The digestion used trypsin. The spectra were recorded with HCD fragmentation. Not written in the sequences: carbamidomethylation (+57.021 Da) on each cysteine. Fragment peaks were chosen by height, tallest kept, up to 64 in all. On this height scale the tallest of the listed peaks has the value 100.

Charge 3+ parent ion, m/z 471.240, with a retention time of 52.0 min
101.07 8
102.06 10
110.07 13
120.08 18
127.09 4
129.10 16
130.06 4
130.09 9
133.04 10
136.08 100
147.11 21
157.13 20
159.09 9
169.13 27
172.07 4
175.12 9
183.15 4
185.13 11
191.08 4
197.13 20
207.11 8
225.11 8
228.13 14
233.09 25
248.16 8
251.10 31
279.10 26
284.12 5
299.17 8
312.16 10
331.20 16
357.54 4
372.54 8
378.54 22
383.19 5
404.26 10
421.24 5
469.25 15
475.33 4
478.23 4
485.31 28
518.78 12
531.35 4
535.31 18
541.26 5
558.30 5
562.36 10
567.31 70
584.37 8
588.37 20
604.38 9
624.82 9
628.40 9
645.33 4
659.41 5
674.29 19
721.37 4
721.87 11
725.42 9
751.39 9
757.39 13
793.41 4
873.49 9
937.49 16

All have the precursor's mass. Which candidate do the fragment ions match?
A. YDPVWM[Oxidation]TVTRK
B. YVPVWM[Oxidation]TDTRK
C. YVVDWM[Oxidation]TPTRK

The answer is A.

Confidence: 0.99
Peak identities:
  129.10 y1-H2O
  130.09 y1-NH3
  136.08 Y immonium
  147.11 y1
  159.09 W immonium
  251.10 a2
  279.10 b2
  312.16 internal-DPV
  378.54 y9(3+)
  404.26 y3
  469.25 y7(2+)
  518.78 y8(2+)
  535.31 y9-CH4SO(2+)
  558.30 y9-H2O(2+)
  567.31 y9(2+)
  604.38 y5
  624.82 y10(2+)
  873.49 y7-CH4SO
  937.49 y7